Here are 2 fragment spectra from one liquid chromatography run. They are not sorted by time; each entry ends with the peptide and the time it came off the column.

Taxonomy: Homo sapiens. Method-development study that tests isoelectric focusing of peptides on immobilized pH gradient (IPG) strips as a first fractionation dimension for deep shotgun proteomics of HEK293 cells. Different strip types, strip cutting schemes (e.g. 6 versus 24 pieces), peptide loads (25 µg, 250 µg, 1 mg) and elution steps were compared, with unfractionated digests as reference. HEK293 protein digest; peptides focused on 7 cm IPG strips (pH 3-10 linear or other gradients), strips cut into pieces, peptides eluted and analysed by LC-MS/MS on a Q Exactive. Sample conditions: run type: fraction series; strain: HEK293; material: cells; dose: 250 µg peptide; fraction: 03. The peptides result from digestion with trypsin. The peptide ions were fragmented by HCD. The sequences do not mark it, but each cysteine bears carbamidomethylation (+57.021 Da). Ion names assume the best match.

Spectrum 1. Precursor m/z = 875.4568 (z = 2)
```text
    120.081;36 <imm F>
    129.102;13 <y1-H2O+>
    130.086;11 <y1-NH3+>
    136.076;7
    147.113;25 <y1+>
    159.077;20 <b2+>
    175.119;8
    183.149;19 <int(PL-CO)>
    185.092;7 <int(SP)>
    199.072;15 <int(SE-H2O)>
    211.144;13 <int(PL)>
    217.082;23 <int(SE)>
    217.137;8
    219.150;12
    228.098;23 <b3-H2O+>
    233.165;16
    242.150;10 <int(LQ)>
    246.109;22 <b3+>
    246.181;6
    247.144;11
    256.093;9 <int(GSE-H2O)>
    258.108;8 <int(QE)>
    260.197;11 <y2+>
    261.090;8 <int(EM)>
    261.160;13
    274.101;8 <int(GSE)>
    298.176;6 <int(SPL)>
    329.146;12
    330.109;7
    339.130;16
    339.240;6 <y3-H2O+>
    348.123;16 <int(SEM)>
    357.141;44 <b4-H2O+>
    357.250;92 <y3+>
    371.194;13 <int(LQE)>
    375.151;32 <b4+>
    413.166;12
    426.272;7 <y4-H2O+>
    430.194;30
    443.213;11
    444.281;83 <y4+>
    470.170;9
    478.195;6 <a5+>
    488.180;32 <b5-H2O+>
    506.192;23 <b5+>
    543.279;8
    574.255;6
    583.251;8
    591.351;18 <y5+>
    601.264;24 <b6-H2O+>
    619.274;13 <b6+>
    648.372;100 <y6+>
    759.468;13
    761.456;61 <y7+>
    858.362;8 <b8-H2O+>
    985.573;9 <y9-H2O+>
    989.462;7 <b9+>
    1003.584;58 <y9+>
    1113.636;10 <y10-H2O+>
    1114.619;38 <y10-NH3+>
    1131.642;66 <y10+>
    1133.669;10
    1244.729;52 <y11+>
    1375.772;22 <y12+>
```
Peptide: TGSEMLQELLGFSPLK
Conf.: near certain
Also possible: -
tR = 193.6 min

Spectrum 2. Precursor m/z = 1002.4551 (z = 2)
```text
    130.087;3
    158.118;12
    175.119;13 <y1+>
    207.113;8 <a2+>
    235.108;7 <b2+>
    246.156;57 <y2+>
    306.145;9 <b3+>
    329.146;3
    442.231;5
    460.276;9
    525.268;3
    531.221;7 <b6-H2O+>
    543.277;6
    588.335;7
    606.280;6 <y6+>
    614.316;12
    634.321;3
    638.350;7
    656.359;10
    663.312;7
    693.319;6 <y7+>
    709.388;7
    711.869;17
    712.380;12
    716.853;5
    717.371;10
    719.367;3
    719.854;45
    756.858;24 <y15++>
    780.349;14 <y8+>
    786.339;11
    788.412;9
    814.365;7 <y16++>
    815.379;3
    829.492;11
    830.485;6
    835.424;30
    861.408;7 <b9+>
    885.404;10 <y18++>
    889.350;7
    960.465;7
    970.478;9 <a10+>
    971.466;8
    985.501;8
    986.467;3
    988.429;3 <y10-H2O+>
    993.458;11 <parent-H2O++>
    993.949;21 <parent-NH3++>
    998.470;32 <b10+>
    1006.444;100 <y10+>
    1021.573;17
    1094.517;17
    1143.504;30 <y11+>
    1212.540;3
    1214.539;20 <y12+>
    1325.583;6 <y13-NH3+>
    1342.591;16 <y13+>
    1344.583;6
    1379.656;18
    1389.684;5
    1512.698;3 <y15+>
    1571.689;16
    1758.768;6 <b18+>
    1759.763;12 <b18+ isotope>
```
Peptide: SFAAN[Deamidated]GIQAHPESSTGSDAR
Conf.: near certain
Also possible: -
tR = 49.4 min